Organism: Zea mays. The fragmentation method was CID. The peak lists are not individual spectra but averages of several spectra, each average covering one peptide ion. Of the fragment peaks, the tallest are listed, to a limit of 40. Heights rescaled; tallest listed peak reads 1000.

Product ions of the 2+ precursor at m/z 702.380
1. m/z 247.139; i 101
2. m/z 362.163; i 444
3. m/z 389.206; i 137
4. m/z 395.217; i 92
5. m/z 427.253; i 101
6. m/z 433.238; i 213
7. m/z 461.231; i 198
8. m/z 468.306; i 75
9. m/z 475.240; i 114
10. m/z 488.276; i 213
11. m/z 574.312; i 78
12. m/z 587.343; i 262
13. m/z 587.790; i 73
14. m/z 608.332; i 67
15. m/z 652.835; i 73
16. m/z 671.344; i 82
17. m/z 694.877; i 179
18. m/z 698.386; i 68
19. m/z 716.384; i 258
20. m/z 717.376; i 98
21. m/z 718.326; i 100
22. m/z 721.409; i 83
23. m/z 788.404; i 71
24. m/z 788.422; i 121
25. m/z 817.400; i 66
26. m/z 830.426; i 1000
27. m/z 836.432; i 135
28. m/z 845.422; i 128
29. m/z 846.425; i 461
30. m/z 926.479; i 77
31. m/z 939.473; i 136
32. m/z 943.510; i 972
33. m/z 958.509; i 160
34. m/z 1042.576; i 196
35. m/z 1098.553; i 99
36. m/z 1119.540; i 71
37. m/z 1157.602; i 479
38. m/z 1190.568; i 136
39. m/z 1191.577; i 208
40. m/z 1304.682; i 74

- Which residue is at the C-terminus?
  It is arginine (R).

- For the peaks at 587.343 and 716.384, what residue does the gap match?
  Delta = 129.041; match: glutamate (E) (residue mass 129.043).

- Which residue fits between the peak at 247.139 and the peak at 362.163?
  Taking the difference yields 115.024, in agreement with aspartate (D), residue mass 115.027.

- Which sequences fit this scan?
  VFDVLNEVVVDR [0.99]

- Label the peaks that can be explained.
  - 247.14: b2
- 362.16: b3
- 389.21: y3
- 427.25: internal EVVV
- 433.24: a4
- 461.23: b4
- 488.28: y4
- 574.31: b5
- 587.34: y5
- 652.84: y11++
- 716.38: y6
- 717.38: y6 M+1
- 817.40: b7
- 830.43: y7
- 926.48: y8-NH3
- 943.51: y8
- 1042.58: y9
- 1157.60: y10
- 1304.68: y11

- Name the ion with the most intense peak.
  You are looking at y7 at m/z 830.426, which corresponds to the last 7 residues (NEVVVDR), charge 1+.